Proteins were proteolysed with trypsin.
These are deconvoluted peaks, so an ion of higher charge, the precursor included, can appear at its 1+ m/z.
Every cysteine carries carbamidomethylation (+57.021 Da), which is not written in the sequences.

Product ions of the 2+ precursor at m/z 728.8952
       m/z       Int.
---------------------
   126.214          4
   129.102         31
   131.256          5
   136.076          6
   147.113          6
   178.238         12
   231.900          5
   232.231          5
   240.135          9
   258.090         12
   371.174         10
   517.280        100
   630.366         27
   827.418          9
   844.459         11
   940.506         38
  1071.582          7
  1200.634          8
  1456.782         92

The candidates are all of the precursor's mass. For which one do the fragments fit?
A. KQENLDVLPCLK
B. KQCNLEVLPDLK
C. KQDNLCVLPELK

A, namely KQENLDVLPCLK.

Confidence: firm, 99%
What each peak is:
- 129.102: y1-H2O
- 147.113: y1
- 240.135: b2-NH3
- 258.090: internal PC
- 371.174: internal LPC
- 517.280: y4
- 630.366: y5
- 827.418: b7
- 844.459: y7
- 940.506: b8
- 1071.582: y9
- 1200.634: y10
- 1456.782: precursor